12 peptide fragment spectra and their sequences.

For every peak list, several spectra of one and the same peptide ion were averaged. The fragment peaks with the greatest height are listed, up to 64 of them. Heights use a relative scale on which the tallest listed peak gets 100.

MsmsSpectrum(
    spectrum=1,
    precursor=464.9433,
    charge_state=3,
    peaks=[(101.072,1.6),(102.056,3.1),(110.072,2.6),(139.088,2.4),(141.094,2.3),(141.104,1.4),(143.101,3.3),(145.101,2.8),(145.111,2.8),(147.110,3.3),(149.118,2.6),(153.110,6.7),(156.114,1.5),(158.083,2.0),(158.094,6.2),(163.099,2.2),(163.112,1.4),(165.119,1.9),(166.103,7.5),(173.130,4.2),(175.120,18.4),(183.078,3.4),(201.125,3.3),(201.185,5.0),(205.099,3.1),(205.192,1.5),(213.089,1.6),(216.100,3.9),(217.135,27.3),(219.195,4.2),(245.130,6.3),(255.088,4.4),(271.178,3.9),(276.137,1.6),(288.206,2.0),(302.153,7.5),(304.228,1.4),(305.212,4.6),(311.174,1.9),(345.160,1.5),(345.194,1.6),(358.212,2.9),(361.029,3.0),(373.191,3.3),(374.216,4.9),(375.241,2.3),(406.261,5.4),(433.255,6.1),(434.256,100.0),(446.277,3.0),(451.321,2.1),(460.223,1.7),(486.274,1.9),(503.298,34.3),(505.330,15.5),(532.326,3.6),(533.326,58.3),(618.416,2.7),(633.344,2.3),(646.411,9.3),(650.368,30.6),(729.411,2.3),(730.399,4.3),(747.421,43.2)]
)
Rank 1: [iTRAQ8plex]-EVIPFGASLR - firm, 99%
From protein: 2-oxoglutarate dehydrogenase E1 component (sucA, P0AFG3)
Species: Escherichia coli
Peak annotations:
175.12  y1+
288.21  y2+
375.24  y3+
446.28  y4+
503.30  y5+
650.37  y6+
747.42  y7+
374.22  y7++
434.26  b1+
533.33  b2+
646.41  b3+
158.09  y1-NH3+
271.18  y2-NH3+
358.21  y3-NH3+
486.27  y5-NH3+
633.34  y6-NH3+
729.41  y7-H2O+
730.40  y7-NH3+
406.26  a1+
505.33  a2+
618.42  a3+
173.13  int SL-CO
201.13  int SL
205.10  int FG
216.10  int GAS
217.14  int PF-CO
245.13  int PF
276.14  int FGA
302.15  int PFG
373.19  int PFGA
460.22  int PFGAS
102.06  Imm-E
305.21  whole tag

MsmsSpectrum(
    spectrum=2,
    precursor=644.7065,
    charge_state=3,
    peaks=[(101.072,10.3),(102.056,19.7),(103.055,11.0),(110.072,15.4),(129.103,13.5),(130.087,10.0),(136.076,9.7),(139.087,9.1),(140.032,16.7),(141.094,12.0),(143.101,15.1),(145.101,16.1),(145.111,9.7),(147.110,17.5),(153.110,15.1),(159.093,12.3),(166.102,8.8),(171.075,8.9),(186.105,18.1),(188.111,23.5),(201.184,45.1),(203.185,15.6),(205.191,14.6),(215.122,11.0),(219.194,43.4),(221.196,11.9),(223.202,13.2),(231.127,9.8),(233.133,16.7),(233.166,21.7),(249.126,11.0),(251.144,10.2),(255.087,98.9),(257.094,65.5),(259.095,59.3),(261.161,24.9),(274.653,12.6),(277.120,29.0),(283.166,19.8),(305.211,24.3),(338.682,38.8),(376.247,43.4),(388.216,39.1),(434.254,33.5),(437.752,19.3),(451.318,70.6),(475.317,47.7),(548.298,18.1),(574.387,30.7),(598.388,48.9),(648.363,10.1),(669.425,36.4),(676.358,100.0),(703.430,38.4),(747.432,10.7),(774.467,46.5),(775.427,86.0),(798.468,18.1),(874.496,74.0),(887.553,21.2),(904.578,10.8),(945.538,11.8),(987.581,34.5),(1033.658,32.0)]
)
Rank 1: [iTRAQ8plex]-ENQVVLFEAFK[iTRAQ8plex] - firm, 99%
From protein: Uncharacterized oxidoreductase YgjR (ygjR, P42599)
Species: Escherichia coli
Peak annotations:
451.32  y1+
598.39  y2+
669.43  y3+
798.47  y4+
945.54  y5+
434.25  b1+
548.30  b2+
676.36  b3+
775.43  b4+
874.50  b5+
987.58  b6+
648.36  a3+
747.43  a4+
101.07  Imm-Q
102.06  Imm-E
305.21  whole tag

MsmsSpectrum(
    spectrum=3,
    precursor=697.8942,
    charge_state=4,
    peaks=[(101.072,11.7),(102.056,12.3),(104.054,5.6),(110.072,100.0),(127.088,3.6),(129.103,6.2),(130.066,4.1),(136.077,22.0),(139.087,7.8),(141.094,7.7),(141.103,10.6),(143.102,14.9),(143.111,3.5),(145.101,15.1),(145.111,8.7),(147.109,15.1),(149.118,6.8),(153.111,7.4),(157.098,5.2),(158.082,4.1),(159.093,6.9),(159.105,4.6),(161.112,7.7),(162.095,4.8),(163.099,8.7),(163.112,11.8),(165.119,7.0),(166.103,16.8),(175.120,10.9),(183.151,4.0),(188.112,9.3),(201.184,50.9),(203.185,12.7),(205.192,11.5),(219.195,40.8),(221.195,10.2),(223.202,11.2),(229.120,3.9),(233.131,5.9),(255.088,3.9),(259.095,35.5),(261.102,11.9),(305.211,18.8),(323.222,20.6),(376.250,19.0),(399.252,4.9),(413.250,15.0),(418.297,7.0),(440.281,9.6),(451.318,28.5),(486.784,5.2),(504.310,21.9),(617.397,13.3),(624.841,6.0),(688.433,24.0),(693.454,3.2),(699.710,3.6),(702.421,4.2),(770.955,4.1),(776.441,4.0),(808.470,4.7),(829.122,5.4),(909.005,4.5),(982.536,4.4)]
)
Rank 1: [iTRAQ8plex]-AQIAHFFEHYK[iTRAQ8plex]DLEK[iTRAQ8plex] - firm, 99%
From protein: Inorganic pyrophosphatase (ppa, P0A7A9)
Species: Escherichia coli
Peak annotations:
451.32  y1+
693.45  y3+
808.47  y4+
702.42  y6++
770.96  y7++
909.01  y9++
982.54  y10++
376.25  b1+
504.31  b2+
617.40  b3+
688.43  b4+
413.25  b5++
486.78  b6++
624.84  b8++
101.07  Imm-Q
102.06  Imm-E
110.07  Imm-H
136.08  Imm-Y
305.21  whole tag

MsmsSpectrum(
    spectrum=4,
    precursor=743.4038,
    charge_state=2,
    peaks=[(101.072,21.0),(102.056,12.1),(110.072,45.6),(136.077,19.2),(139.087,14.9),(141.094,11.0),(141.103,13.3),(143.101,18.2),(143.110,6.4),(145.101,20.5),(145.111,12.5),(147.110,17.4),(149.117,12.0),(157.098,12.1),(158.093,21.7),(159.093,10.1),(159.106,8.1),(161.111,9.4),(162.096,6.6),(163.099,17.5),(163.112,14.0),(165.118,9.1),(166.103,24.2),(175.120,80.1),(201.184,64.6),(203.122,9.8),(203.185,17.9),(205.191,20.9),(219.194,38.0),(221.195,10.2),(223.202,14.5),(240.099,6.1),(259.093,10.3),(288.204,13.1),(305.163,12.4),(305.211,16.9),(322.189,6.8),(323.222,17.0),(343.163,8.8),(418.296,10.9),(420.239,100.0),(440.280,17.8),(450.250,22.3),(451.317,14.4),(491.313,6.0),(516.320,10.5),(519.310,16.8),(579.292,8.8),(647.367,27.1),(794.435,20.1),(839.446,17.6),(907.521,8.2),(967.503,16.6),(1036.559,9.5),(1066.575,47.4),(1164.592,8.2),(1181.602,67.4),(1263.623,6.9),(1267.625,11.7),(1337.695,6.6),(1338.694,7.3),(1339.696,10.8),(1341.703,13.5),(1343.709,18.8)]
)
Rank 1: [iTRAQ8plex]-DVQFIEQFR - firm, 99%
From protein: Ribosomal RNA large subunit methyltransferase I (rlmI, P75876)
Species: Escherichia coli
Peak annotations:
175.12  y1+
322.19  y2+
450.25  y3+
579.29  y4+
839.45  y6+
967.50  y7+
1066.58  y8+
420.24  b1+
519.31  b2+
647.37  b3+
794.44  b4+
907.52  b5+
1036.56  b6+
158.09  y1-NH3+
305.16  y2-NH3+
491.31  a2+
101.07  Imm-Q
102.06  Imm-E
305.21  whole tag

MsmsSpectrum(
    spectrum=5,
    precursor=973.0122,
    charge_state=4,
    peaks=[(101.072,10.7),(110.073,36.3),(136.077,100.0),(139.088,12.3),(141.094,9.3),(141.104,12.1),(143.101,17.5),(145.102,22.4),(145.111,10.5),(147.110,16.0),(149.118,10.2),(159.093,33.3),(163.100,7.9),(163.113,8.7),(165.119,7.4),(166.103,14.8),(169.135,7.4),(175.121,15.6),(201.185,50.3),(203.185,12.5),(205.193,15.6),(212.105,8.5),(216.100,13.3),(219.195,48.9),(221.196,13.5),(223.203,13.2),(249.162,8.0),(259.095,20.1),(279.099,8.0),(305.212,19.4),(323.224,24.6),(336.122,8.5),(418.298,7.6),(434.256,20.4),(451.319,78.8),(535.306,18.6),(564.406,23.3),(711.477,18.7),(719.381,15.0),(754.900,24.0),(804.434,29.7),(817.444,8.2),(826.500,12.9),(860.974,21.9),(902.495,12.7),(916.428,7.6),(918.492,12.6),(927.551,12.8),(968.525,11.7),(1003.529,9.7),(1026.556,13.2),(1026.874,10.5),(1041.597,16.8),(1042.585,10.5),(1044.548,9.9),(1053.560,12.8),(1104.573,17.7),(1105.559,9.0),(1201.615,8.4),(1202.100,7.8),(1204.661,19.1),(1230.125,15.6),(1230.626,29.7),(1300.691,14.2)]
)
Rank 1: [iTRAQ8plex]-ETPNATWPVHAVITNSTYDGLLYNTDFIK[iTRAQ8plex] - firm, 99%
From protein: Inducible lysine decarboxylase (cadA, P0A9H3)
Species: Escherichia coli
Peak annotations:
451.32  y1+
564.41  y2+
711.48  y3+
826.50  y4+
927.55  y5+
1041.60  y6+
1204.66  y7+
434.26  b1+
535.31  b2+
817.44  b5+
918.49  b6+
1104.57  b7+
1201.62  b8+
1300.69  b9+
719.38  b10++
754.90  b11++
804.43  b12++
860.97  b13++
968.53  b15++
1230.13  b20++
902.50  b14-H2O++
1003.53  b16-NH3++
1053.56  b17-H2O++
212.11  int PN
216.10  int TN
279.10  int YD
336.12  int YDG
110.07  Imm-H
136.08  Imm-Y
159.09  Imm-W
305.21  whole tag
1042.59  y6+ M+1
1105.56  b7+ M+1
1230.63  b20++ M+1

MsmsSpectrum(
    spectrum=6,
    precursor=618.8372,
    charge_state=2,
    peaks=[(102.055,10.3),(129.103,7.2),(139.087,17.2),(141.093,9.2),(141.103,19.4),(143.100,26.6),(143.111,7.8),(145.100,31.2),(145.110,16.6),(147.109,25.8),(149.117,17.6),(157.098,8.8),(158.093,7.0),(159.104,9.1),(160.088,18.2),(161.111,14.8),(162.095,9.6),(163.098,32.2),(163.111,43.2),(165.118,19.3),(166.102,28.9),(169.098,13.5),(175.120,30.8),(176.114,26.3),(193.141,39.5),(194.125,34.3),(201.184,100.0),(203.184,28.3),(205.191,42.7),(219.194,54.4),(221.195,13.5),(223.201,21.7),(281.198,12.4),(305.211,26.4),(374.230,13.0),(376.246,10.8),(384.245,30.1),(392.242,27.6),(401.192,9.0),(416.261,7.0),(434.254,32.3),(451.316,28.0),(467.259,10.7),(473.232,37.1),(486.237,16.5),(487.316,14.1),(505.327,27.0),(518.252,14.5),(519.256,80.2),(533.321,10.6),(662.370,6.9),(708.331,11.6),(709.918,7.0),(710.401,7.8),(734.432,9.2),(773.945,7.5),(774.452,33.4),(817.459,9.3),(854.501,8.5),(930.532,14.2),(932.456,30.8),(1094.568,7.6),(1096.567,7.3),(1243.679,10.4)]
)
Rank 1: [iTRAQ8plex]-C[Carbamidomethyl]NEILGAR - good, 90%
From protein: Queuine tRNA-ribosyltransferase (tgt, P0A847)
Species: Escherichia coli
Peak annotations:
175.12  y1+
416.26  y4+
708.33  b3+
158.09  y1-NH3+
102.06  Imm-E
305.21  whole tag

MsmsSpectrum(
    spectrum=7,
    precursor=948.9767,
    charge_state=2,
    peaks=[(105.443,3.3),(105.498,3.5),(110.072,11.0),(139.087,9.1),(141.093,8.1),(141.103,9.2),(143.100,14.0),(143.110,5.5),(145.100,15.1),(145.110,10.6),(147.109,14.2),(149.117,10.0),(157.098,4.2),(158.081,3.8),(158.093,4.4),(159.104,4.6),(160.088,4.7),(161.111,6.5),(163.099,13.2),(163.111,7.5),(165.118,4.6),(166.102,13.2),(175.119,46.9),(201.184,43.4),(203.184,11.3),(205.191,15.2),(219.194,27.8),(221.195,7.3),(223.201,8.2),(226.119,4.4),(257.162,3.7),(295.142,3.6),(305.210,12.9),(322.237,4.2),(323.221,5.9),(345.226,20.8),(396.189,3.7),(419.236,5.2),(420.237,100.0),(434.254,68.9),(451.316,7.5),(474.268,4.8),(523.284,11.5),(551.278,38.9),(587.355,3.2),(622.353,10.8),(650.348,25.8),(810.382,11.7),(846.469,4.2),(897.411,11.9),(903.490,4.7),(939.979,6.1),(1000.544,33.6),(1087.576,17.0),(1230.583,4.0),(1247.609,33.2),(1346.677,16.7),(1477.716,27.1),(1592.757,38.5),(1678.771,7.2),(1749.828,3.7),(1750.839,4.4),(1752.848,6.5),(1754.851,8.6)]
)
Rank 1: [iTRAQ8plex]-DMVC[Carbamidomethyl]SPGGTTIEAVR - firm, 99%
From protein: Pyrroline-5-carboxylate reductase (proC, P0A9L8)
Species: Escherichia coli
Peak annotations:
175.12  y1+
345.23  y3+
474.27  y4+
587.36  y5+
846.47  y8+
903.49  y9+
1000.54  y10+
1087.58  y11+
1247.61  y12+
1346.68  y13+
1477.72  y14+
420.24  b1+
551.28  b2+
650.35  b3+
810.38  b4+
897.41  b5+
158.09  y1-NH3+
257.16  y2-NH3+
1230.58  y12-NH3+
523.28  a2+
622.35  a3+
939.98  precursor-H2O++
305.21  whole tag

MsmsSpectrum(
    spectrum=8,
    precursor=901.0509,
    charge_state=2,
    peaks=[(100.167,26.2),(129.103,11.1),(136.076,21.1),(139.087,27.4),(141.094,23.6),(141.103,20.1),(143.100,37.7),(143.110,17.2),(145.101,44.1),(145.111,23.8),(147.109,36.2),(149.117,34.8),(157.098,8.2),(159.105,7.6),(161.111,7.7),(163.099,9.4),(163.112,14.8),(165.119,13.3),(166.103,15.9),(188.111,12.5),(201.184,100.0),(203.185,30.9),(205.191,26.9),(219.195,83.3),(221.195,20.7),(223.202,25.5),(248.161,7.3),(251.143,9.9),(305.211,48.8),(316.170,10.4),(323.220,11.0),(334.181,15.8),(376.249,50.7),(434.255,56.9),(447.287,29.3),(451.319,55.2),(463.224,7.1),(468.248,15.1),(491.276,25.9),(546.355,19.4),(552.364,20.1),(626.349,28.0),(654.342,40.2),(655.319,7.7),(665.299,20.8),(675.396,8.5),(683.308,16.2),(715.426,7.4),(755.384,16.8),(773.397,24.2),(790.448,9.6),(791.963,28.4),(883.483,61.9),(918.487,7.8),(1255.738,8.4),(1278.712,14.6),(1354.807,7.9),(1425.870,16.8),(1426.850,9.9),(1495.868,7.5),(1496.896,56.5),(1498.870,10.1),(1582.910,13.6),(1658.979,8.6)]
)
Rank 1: [iTRAQ8plex]-AAVEENK[iTRAQ8plex]K[iTRAQ8plex] - good, 90%
From protein: Uncharacterized protein YaiL (yaiL, P51024)
Species: Escherichia coli
Peak annotations:
451.32  y1+
1255.74  y5+
1354.81  y6+
1425.87  y7+
376.25  b1+
447.29  b2+
546.36  b3+
675.40  b4+
918.49  b6+
305.21  whole tag
1426.85  y7+ M+1

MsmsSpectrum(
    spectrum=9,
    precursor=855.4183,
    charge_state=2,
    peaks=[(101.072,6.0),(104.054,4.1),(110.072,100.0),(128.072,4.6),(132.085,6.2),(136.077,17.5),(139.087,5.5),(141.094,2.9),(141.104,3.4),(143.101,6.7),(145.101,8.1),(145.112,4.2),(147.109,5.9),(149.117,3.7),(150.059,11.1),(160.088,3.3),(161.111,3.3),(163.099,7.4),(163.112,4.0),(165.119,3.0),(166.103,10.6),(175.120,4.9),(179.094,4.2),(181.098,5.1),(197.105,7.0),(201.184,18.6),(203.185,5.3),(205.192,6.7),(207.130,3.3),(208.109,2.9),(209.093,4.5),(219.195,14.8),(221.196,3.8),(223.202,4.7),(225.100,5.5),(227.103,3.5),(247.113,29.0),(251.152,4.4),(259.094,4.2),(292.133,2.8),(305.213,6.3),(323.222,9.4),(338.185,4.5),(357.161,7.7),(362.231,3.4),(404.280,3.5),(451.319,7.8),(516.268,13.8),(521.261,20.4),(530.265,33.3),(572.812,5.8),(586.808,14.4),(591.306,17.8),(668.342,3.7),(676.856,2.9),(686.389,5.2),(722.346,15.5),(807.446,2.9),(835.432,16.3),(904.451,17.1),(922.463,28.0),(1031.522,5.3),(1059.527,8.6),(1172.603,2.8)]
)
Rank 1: [iTRAQ8plex]-GNDMISHLYQPM - firm, 99%
From protein: Phosphoenolpyruvate-protein phosphotransferase (ptsI, P08839)
Species: Escherichia coli
Peak annotations:
150.06  y1+
247.11  y2+
362.23  b1+
591.31  b3+
722.35  b4+
835.43  b5+
922.46  b6+
1059.53  b7+
530.27  b7++
1172.60  b8+
586.81  b8++
668.34  b9++
357.16  y3-H2O+
904.45  b6-H2O+
521.26  b7-H2O++
807.45  a5+
1031.52  a7+
197.11  int SH-CO
225.10  int SH
251.15  int HL
292.13  int YQ
338.19  int ISH
101.07  Imm-Q
104.05  Imm-M
110.07  Imm-H
136.08  Imm-Y
305.21  whole tag

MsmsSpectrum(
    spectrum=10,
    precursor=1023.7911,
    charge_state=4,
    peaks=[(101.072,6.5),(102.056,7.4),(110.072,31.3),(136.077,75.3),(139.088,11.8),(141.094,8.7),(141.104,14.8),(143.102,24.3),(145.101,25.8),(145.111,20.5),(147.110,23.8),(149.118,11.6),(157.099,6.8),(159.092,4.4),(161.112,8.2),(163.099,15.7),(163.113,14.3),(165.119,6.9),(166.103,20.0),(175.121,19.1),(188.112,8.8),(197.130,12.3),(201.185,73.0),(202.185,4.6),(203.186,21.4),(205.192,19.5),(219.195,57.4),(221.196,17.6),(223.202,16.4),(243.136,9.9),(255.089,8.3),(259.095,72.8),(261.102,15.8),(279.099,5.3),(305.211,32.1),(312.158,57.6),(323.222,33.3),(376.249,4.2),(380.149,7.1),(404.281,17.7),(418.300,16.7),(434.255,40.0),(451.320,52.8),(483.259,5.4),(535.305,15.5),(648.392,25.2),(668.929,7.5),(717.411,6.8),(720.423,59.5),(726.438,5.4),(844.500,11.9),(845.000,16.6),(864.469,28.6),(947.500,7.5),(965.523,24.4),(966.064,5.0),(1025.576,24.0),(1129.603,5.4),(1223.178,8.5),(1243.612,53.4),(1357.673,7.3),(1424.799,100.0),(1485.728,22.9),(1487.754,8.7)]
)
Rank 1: [iTRAQ8plex]-ETISETYDLEYGTDQLEIHVDAIK[iTRAQ8plex]PGDK[iTRAQ8plex] - good, 90%
From protein: Adenine phosphoribosyltransferase (apt, P69503)
Species: Escherichia coli
Peak annotations:
451.32  y1+
720.42  y4+
668.93  y7++
726.44  y8++
844.50  y10++
434.26  b1+
535.31  b2+
648.39  b3+
864.47  b5+
965.52  b6+
1243.61  b8+
1485.73  b10+
717.41  b4-H2O+
947.50  b6-H2O+
380.15  int TYD
101.07  Imm-Q
102.06  Imm-E
110.07  Imm-H
136.08  Imm-Y
305.21  whole tag
845.00  y10++ M+1

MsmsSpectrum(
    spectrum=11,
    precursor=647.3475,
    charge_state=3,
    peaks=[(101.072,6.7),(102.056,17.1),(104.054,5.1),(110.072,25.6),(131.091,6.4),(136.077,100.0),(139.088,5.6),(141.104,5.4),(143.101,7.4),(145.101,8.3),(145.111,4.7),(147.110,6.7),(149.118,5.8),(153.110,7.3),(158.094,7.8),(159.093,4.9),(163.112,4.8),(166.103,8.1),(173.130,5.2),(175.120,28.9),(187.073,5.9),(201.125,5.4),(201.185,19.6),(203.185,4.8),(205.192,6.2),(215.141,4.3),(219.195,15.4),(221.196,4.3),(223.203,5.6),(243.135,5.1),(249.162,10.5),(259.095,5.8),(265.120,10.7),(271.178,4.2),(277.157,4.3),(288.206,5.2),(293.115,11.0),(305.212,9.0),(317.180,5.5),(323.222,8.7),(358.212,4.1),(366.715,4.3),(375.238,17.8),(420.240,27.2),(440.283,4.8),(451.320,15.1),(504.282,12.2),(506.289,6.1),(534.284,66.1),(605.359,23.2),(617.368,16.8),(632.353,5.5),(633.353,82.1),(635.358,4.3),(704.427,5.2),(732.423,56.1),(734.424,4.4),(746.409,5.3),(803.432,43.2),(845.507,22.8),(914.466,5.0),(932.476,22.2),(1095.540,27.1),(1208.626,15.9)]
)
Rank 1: [iTRAQ8plex]-DNVVIYEGELESLR - firm, 99%
From protein: Translation initiation factor IF-2 (infB, P0A705)
Species: Escherichia coli
Peak annotations:
175.12  y1+
288.21  y2+
375.24  y3+
504.28  y4+
617.37  y5+
746.41  y6+
803.43  y7+
932.48  y8+
1095.54  y9+
1208.63  y10+
420.24  b1+
534.28  b2+
633.35  b3+
732.42  b4+
845.51  b5+
158.09  y1-NH3+
271.18  y2-NH3+
358.21  y3-NH3+
914.47  y8-H2O+
506.29  a2+
605.36  a3+
704.43  a4+
173.13  int SL-CO
187.07  int EG
201.13  int SL
215.14  int EL-CO
243.14  int EL
249.16  int IY-CO
265.12  int YE-CO
277.16  int IY
293.12  int YE
102.06  Imm-E
136.08  Imm-Y
305.21  whole tag

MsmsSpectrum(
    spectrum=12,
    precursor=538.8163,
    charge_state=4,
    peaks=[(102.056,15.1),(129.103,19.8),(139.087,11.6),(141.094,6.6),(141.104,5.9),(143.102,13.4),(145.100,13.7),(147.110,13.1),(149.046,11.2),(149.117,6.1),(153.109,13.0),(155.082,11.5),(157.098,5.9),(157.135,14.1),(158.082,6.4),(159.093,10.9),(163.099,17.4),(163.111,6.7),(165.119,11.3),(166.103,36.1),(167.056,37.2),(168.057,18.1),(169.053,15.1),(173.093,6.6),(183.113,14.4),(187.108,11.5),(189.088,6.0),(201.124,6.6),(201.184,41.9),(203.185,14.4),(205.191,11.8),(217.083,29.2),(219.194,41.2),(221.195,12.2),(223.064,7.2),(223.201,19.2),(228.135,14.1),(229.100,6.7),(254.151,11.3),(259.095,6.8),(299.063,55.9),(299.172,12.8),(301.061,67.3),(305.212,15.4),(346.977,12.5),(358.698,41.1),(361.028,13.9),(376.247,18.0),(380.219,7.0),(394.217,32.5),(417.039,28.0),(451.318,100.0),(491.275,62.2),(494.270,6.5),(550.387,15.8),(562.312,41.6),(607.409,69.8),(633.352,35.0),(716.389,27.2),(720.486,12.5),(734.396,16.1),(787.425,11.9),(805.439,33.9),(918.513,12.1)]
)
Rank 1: [iTRAQ8plex]-ADAATAISELNALGVK[iTRAQ8plex] - firm, 99%
From protein: Zinc/cadmium/lead-transporting P-type ATPase (zntA, P37617)
Species: Escherichia coli
Peak annotations:
451.32  y1+
550.39  y2+
607.41  y3+
720.49  y4+
376.25  b1+
491.28  b2+
562.31  b3+
633.35  b4+
734.40  b5+
805.44  b6+
918.51  b7+
716.39  b5-H2O+
787.43  b6-H2O+
299.17  int LNA
102.06  Imm-E
305.21  whole tag

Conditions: Taxonomy: Escherichia coli. Acquired with HCD fragmentation.